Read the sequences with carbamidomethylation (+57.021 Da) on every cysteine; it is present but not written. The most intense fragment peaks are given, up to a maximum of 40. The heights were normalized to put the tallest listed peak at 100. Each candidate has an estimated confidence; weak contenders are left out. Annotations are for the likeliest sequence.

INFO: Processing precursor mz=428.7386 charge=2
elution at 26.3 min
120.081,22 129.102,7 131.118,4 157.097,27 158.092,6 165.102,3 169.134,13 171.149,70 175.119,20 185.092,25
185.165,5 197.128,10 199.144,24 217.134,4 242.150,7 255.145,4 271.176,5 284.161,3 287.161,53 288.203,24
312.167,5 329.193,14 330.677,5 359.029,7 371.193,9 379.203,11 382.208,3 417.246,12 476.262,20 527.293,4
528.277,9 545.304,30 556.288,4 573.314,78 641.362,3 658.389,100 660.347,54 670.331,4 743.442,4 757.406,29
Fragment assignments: 175.119 (y1 +R) | 329.193 (y3 +GP) | 476.262 (y4 +F) | 573.314 (y5 +P) | 287.161 (y5++) | 660.347 (y6 +S) | 330.677 (y6++) | 757.406 (y7 +P) | 379.203 (y7++) | 197.128 (b2 +VP) | 284.161 (b3 +S) | 528.277 (b5 +PF) | 158.092 (y1-NH3) | 255.145 (y2-NH3) | 312.167 (y3-NH3) | 556.288 (y5-NH3) | 169.134 (a2) | 157.097 (PS-CO internal) | 185.092 (PS internal) | 120.081 (imm F)
Hits:
1) VPSPFGPR [firm, 99%]
Modifications: none | Share of listed intensity explained: 55% | Bonds covered: 6 of 7 | From protein: Myomesin-3 (MYOM3, Q5VTT5) | Observed mass: 855.463 Da | Residues whose order the peaks leave open: G6-P7

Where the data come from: Organism: Homo sapiens. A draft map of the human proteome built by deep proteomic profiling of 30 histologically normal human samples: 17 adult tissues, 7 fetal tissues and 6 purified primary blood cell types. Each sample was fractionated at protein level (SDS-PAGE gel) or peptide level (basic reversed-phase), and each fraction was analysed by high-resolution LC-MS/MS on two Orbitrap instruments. Experimental condition: clinical group: histologically normal; time: adult; material: heart; extract: SDS-PAGE gel protein fractionation; method: gel fractionation, LTQ Orbitrap Velos; fraction: 10. Protease for the digest: trypsin. Method used for fragmentation: HCD.